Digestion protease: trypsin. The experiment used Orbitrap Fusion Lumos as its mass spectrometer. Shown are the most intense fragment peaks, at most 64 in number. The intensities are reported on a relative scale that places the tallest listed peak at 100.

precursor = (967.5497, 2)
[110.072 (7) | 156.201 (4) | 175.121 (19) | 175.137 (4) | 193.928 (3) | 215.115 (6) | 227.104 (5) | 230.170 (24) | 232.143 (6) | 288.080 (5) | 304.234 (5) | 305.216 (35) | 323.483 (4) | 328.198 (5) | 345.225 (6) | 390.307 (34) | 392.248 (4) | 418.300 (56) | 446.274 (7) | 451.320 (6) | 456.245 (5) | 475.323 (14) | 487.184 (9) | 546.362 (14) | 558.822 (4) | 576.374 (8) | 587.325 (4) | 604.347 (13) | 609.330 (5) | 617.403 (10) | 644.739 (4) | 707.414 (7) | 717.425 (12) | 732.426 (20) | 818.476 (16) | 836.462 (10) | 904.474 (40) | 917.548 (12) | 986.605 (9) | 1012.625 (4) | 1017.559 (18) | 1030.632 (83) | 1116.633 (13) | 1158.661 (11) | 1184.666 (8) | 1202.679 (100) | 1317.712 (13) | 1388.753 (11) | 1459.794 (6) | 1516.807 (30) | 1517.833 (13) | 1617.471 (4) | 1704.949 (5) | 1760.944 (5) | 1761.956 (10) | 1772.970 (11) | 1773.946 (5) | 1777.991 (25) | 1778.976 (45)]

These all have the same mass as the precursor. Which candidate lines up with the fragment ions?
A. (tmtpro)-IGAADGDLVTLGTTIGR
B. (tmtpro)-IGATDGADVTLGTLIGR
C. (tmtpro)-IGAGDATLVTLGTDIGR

A
Matches among the b and y ions: 22 for A, 9 for B and 9 for C.

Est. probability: 99%
Ions assigned:
175.121	y1
232.143	y2
345.225	y3
446.274	y4
604.347	y6
717.425	y7
818.476	y8
917.548	y9
1030.632	y10
1202.679	y12
1317.712	y13
1388.753	y14
1459.794	y15
1516.807	y16
418.300	b1
475.323	b2
546.362	b3
617.403	b4
732.426	b5
904.474	b7
1017.559	b8
1116.633	b9
215.115	y2-NH3
328.198	y3-NH3
587.325	y6-NH3
1012.625	y10-H2O
1184.666	y12-H2O
390.307	a1
305.216	intact tag